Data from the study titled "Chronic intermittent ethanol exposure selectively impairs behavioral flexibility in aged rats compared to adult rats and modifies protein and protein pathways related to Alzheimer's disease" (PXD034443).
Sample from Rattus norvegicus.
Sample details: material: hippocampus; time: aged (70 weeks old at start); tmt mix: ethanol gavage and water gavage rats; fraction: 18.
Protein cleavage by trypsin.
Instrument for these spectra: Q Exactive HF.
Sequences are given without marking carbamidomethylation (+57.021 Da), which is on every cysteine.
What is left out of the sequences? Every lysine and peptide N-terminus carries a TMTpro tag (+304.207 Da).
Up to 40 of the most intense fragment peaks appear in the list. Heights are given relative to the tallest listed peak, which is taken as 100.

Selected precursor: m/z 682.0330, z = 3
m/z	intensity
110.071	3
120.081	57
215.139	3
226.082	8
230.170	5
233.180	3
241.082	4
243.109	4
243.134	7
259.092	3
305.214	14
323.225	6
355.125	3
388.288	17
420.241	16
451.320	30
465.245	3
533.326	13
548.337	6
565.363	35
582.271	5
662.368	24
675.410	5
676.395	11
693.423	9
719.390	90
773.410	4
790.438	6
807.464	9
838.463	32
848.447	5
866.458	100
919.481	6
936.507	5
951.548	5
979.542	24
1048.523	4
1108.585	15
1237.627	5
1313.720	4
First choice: DIEGFLEENQNK, confident
Modifications: only the fixed ones; Theoretical neutral mass: 2043.0770 Da; Cleavages seen: 11 of 11; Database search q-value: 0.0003; Protein's organism: Rattus norvegicus; Stretches of unproven order: none
Fragment ions:
immonium F	120.081
internal IE-CO	215.139
internal EE-H2O	241.082
internal NQ	243.109
internal IE	243.134
internal EE	259.092
intact tag	305.214
b1	420.241
y1	451.320
b2	533.326
y2-NH3	548.337
y2	565.363
b3	662.368
y3-H2O	675.410
y3-NH3	676.395
y3	693.423
b4	719.390
y4-NH3	790.438
y4	807.464
a5	838.463
b5-H2O	848.447
b5	866.458
y5-NH3	919.481
y5	936.507
a6	951.548
b6	979.542
y6-NH3	1048.523
b7	1108.585
b8	1237.627